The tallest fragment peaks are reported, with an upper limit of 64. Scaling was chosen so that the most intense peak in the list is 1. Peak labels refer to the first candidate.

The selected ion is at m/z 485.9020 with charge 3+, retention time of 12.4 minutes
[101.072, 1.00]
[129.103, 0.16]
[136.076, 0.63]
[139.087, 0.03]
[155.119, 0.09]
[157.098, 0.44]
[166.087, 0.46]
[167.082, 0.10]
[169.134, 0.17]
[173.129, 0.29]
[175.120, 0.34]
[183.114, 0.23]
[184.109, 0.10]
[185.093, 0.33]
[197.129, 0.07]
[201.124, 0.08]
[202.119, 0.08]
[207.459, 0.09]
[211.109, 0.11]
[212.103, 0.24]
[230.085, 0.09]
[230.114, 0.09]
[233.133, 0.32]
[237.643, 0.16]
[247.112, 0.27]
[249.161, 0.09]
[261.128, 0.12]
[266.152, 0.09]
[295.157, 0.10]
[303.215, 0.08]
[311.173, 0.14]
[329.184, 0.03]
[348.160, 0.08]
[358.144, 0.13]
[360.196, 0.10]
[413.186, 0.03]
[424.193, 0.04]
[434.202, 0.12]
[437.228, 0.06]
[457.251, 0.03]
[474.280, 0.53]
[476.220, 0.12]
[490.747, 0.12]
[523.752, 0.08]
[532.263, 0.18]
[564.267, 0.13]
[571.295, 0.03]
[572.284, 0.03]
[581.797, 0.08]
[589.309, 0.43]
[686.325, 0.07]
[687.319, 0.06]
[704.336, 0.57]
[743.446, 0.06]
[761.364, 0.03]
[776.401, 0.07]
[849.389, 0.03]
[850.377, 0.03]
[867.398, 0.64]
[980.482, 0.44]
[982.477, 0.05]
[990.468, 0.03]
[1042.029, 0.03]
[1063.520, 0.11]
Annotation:
175.120  y1
303.215  y2
474.280  y4
237.643  y4^2
295.157  y5^2
704.336  y6
434.202  y7^2
980.482  y8
490.747  y8^2
564.267  y9^2
230.114  b2
329.184  b3
476.220  b4
589.309  b5
867.398  b7
457.251  y4-17
572.284  y5-17
686.325  y6-18
850.377  y7-17
1063.520  y9-64
532.263  y9-64^2
212.103  b2-18
311.173  b3-18
571.295  b5-18
849.389  b7-18
101.072  a1
202.119  a2
173.129  internal TV-28
183.114  internal TV-18
201.124  internal TV
233.133  internal M[+15.9949]L-28
247.112  internal VM[+15.9949]
261.128  internal M[+15.9949]L
348.160  internal TVM[+15.9949]
360.196  internal VM[+15.9949]L
424.193  internal M[+15.9949]LY
136.076  immonium Y
Peptide: [+57.0215]-ATVM[+15.9949]LYDDGNKR, medium

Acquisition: Origin (species): Homo sapiens. The study maps ubiquitination sites on the actin polymerase VASP. Myc-tagged human VASP was expressed in HEK293 cells treated with the proteasome inhibitor MG-132, immunoprecipitated, gel-purified and digested with ArgC or trypsin to identify ubiquitinated lysines. Experimental condition: strain: HEK293; material: immunoprecipitated Myc-VASP gel band; genotype: overexpression of Myc-tagged human VASP; treatment: MG-132; dose: 10 µM; time: 1 h; extract: Myc immunoprecipitation. Cleavage enzyme: trypsin. Fragmentation by HCD; spectra measured on Q Exactive HF.